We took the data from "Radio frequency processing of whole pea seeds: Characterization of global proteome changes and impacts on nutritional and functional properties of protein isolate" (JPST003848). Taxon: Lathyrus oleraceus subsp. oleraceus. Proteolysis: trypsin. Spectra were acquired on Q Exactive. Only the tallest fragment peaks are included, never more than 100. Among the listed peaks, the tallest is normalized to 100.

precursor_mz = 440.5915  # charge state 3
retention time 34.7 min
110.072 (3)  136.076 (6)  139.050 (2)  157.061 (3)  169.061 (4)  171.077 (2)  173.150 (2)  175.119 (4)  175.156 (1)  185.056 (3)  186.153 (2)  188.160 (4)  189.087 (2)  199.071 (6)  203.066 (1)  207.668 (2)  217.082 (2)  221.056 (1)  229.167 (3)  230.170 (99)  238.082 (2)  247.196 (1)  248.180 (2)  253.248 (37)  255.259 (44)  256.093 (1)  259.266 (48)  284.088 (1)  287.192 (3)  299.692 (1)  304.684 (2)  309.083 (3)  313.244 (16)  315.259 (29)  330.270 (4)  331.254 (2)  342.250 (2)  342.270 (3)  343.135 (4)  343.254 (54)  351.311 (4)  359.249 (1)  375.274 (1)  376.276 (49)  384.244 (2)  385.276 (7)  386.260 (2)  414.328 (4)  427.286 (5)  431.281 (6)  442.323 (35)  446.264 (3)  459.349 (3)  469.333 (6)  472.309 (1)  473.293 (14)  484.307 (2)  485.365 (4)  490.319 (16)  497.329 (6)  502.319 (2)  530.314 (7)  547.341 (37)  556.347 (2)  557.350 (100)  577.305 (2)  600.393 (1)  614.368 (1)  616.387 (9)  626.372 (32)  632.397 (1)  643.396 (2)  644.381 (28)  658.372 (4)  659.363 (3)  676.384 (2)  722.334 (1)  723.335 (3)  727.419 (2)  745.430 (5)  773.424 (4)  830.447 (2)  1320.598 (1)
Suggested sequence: (tmt)-IVN(deam)SEGNK(tmt)
Match confidence: high, 99%
Not ruled out: none in contention
Modifications: a TMT 6/10/11-plex tag on the N-terminus, deamidation on N3 and a TMT 6/10/11-plex tag on K8
Formula: C51[13C]8H100N12[15N]2O19
Monoisotopic mass: 1318.7498 Da
Precursor error: +2.2 ppm
Bonds covered: 7 of 7
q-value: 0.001
Peak labels:
int N(deam)S-H2O 185.056
int SE-CO 189.087
int SE-H2O 199.071
int N(deam)S 203.066
int SE 217.082
cleaved tag 230.170
a1 315.259
b1 343.254
y1-NH3 359.249
y1 376.276
a2 414.328
b2 442.323
y2-H2O 472.309
y2-NH3 473.293
y2 490.319
y3-NH3 530.314
y3 547.341
b3 557.350
a4 616.387
b4-H2O 626.372
b4 644.381
y4-H2O 658.372
y4 676.384
a5 745.430
b5 773.424
b6 830.447